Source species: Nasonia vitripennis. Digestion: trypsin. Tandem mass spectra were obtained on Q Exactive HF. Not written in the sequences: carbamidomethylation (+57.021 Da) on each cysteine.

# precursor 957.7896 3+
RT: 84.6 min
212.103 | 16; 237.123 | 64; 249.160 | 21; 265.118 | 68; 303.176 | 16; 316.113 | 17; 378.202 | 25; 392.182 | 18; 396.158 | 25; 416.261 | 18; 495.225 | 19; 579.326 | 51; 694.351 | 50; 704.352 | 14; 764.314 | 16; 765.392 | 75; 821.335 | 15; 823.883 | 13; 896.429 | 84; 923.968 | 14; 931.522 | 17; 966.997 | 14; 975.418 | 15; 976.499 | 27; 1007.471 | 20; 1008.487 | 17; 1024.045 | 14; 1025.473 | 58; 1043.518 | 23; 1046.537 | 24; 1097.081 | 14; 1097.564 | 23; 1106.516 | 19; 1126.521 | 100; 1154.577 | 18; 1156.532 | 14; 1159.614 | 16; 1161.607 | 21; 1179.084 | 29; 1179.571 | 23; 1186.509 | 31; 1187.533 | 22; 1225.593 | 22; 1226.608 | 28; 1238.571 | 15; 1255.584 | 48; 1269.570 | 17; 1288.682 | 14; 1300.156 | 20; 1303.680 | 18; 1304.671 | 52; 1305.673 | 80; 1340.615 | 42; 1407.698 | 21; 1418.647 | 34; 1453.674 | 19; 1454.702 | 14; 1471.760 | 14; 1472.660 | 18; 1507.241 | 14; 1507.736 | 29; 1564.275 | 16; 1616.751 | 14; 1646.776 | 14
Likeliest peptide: TYLYENEDKVYIDVTEMADYLQR, probability 0.99
Chemical formula: C128H191N29O44S
Explained intensity: 46%
Backbone bonds with an ion: 14 of 22
Observed mass: 2870.347 Da
Residues the ladder does not order: T1-Y2, Y4-V10, Q22-R23
Marked peaks: a2+ (237.123), b2+ (265.118), y2+ (303.176), b3+ (378.202), internal YID (392.182), y3+ (416.261), y4+ (579.326), y5+ (694.351), y6+ (765.392), b13++ (823.883), y7+ (896.429), y8+ (1025.473), y9+ (1126.521), y10+ (1225.593), b10+ (1255.584), y11+ (1340.615), b11+ (1418.647), y13+ (1616.751)